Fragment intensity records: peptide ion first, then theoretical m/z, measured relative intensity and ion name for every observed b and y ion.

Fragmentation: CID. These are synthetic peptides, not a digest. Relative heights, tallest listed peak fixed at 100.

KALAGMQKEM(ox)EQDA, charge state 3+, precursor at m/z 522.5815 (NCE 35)
- 205.082: 18 <y2>
- 313.223: 2 <b3>
- 333.140: 4 <y3>
- 350.694: 8 <b7^2+>
- 384.261: 2 <b4>
- 414.742: 9 <b8^2+>
- 433.682: 2 <y7^2+>
- 441.282: 4 <b5>
- 462.183: 7 <y4>
- 479.263: 15 <b9^2+>
- 497.711: 4 <y8^2+>
- 552.781: 26 <b10^2+>
- 572.323: 9 <b6>
- 591.742: 2 <y10^2+>
- 609.218: 3 <y5>
- 617.302: 22 <b11^2+>
- 627.260: 2 <y11^2+>
- 681.331: 92 <b12^2+>
- 683.802: 2 <y12^2+>
- 700.381: 7 <b7>
- 719.321: 8 <y13^2+>
- 738.261: 7 <y6>
- 738.845: 100 <b13^2+>
- 866.356: 3 <y7>

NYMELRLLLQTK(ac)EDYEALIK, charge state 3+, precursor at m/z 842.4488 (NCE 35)
- 260.197: 4 <y2>
- 278.114: 2 <b2>
- 373.281: 4 <y3>
- 409.154: 3 <b3>
- 444.318: 7 <y4>
- 517.279: 4 <b8^2+>
- 538.197: 1 <b4>
- 573.361: 12 <y5>
- 573.821: 6 <b9^2+>
- 575.803: 5 <y9^2+>
- 626.327: 11 <y10^2+>
- 637.850: 7 <b10^2+>
- 651.281: 2 <b5>
- 688.374: 11 <b11^2+>
- 690.356: 18 <y11^2+>
- 736.424: 7 <y6>
- 746.898: 41 <y12^2+>
- 773.427: 37 <b12^2+>
- 803.440: 5 <y13^2+>
- 807.382: 6 <b6>
- 851.451: 18 <y7>
- 859.982: 2 <y14^2+>
- 895.461: 5 <b14^2+>
- 920.466: 11 <b7>
- 938.033: 4 <y15^2+>
- 976.993: 11 <b15^2+>
- 980.494: 100 <y8>
- 994.575: 8 <y16^2+>
- 1033.550: 44 <b8>
- 1041.514: 16 <b16^2+>
- 1059.096: 13 <y17^2+>
- 1077.033: 23 <b17^2+>
- 1124.616: 43 <y18^2+>
- 1133.575: 52 <b18^2+>
- 1146.634: 26 <b9>
- 1150.599: 13 <y9>
- 1190.117: 79 <b19^2+>
- 1251.647: 13 <y10>
- 1274.693: 15 <b10>
- 1375.740: 7 <b11>
- 1379.705: 5 <y11>
- 1492.789: 5 <y12>
- 1545.846: 1 <b12>

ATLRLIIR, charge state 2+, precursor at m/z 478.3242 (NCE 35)
- 173.092: 4 <b2>
- 175.119: 58 <y1>
- 288.203: 17 <y2>
- 335.740: 4 <y5^2+>
- 392.282: 12 <y6^2+>
- 401.287: 25 <y3>
- 442.277: 25 <b4>
- 514.371: 54 <y4>
- 555.361: 8 <b5>
- 668.445: 54 <b6>
- 781.529: 100 <b7>
- 783.556: 4 <y6>

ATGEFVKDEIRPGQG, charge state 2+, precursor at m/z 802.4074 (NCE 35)
- 358.172: 18 <y4>
- 359.156: 5 <b4>
- 489.232: 2 <b9^2+>
- 500.265: 8 <y9^2+>
- 506.225: 7 <b5>
- 514.273: 34 <y5>
- 549.799: 4 <y10^2+>
- 605.293: 11 <b6>
- 623.825: 21 <b11^2+>
- 627.357: 48 <y6>
- 672.351: 2 <b12^2+>
- 687.854: 6 <y12^2+>
- 700.862: 2 <b13^2+>
- 716.365: 36 <y13^2+>
- 733.388: 4 <b7>
- 756.400: 39 <y7>
- 764.891: 26 <b14^2+>
- 766.889: 13 <y14^2+>
- 848.415: 15 <b8>
- 871.427: 96 <y8>
- 977.457: 26 <b9>
- 999.522: 100 <y9>
- 1090.542: 13 <b10>
- 1098.590: 43 <y10>
- 1245.659: 15 <y11>
- 1246.643: 45 <b11>
- 1431.723: 2 <y13>

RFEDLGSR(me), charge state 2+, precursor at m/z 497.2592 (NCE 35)
- 189.135: 6 <y1>
- 276.167: 1 <y2>
- 304.177: 2 <b2>
- 331.169: 1 <b5^2+>
- 333.188: 2 <y3>
- 433.219: 7 <b3>
- 446.272: 100 <y4>
- 548.246: 94 <b4>
- 561.299: 8 <y5>
- 661.330: 4 <b5>
- 690.342: 3 <y6>
- 718.352: 5 <b6>
- 805.384: 10 <b7>
- 837.410: 10 <y7>

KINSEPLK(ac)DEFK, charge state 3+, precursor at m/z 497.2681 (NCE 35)
- 269.629: 1 <y4^2+>
- 286.656: 5 <b5^2+>
- 294.181: 5 <y2>
- 335.182: 9 <b6^2+>
- 354.682: 11 <y5^2+>
- 356.229: 2 <b3>
- 391.724: 9 <b7^2+>
- 423.224: 2 <y3>
- 443.261: 3 <b4>
- 459.750: 100 <y7^2+>
- 476.777: 33 <b8^2+>
- 534.290: 2 <b9^2+>
- 538.251: 31 <y4>
- 567.787: 1 <y9^2+>
- 572.304: 48 <b5>
- 598.812: 5 <b10^2+>
- 624.809: 2 <y10^2+>
- 669.357: 11 <b6>
- 672.346: 8 <b11^2+>
- 681.351: 1 <y11^2+>
- 708.356: 37 <y5>
- 782.441: 5 <b7>
- 821.440: 4 <y6>
- 918.493: 11 <y7>

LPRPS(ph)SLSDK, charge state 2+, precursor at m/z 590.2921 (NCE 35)
- 211.144: 2 <b2>
- 262.140: 13 <y2>
- 275.148: 5 <y5^2+>
- 316.152: 4 <b5^2+>
- 349.172: 37 <y3>
- 358.647: 4 <y6^2+>
- 359.668: 6 <b6^2+>
- 367.245: 37 <b3>
- 407.173: 4 <y7^2+>
- 416.210: 28 <b7^2+>
- 459.726: 56 <b8^2+>
- 462.256: 26 <y4>
- 464.298: 9 <b4>
- 485.224: 36 <y8^2+>
- 517.239: 15 <b9^2+>
- 533.750: 94 <y9^2+>
- 549.288: 34 <y5>
- 631.296: 4 <b5>
- 716.286: 13 <y6>
- 718.328: 8 <b6>
- 813.339: 22 <y7>
- 831.412: 11 <b7>
- 918.444: 100 <b8>
- 969.440: 3 <y8>
- 1033.471: 31 <b9>
- 1066.493: 10 <y9>

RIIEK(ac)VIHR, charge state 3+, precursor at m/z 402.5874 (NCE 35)
- 156.593: 6 <y2^2+>
- 175.119: 14 <y1>
- 213.135: 18 <y3^2+>
- 262.669: 7 <y4^2+>
- 270.192: 5 <b2>
- 312.178: 48 <y2>
- 341.716: 53 <b5^2+>
- 347.722: 18 <y5^2+>
- 383.277: 32 <b3>
- 391.250: 6 <b6^2+>
- 412.243: 1 <y6^2+>
- 425.262: 100 <y3>
- 447.792: 1 <b7^2+>
- 468.785: 2 <y7^2+>
- 512.319: 16 <b4>
- 516.322: 10 <b8^2+>
- 524.330: 42 <y4>
- 525.327: 14 <y8^2+>
- 682.425: 39 <b5>
- 694.436: 3 <y5>
- 781.493: 18 <b6>
- 894.577: 6 <b7>

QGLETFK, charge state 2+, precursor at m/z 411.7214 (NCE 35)
- 147.113: 8 <y1>
- 186.087: 1 <b2>
- 294.181: 29 <y2>
- 299.171: 2 <b3>
- 319.181: 6 <y5^2+>
- 395.229: 100 <y3>
- 524.271: 25 <y4>
- 637.356: 5 <y5>
- 676.330: 1 <b6>
- 694.377: 4 <y6>